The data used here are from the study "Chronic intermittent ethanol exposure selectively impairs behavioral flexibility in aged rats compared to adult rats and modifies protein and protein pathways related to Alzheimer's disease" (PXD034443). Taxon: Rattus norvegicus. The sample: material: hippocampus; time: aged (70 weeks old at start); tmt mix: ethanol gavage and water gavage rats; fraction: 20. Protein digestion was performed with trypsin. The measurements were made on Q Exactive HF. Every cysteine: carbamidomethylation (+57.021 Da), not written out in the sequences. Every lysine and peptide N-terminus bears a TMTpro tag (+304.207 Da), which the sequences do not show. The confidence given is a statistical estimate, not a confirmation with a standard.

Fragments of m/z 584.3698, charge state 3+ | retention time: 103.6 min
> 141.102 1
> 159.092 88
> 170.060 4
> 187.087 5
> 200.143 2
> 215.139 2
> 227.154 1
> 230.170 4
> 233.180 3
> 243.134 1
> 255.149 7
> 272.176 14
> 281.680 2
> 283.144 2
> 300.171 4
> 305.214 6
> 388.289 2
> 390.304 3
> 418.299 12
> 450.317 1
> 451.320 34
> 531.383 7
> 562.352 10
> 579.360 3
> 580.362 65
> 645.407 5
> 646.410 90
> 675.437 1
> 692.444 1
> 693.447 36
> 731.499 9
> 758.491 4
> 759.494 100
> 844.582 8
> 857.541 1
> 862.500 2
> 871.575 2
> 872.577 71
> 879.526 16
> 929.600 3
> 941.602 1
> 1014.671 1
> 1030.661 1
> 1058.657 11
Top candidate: LLDLIWLEK
Assignment confidence: 0.99
Not ruled out: n/a
Mods: only the fixed ones
Theoretical neutral mass: 1750.0890 Da
Explained intensity: 92%
Bond coverage: 8 of 8
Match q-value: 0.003
Stretches of unproven order: none
Labelled peaks: 159.092 (imm W) | 215.139 (internal-LE-CO) | 243.134 (internal-LE) | 272.176 (internal-IW-CO) | 281.680 (y(2)-H2O++) | 300.171 (internal-IW) | 305.214 (intact tag) | 390.304 (a(1)+) | 418.299 (b(1)+) | 451.320 (y(1)+) | 531.383 (b(2)+) | 562.352 (y(2)-H2O+) | 580.362 (y(2)+) | 646.410 (b(3)+) | 675.437 (y(3)-H2O+) | 693.447 (y(3)+) | 731.499 (a(4)+) | 759.494 (b(4)+) | 844.582 (a(5)+) | 862.500 (y(4)-NH3+) | 872.577 (b(5)+) | 879.526 (y(4)+) | 1030.661 (a(6)+) | 1058.657 (b(6)+)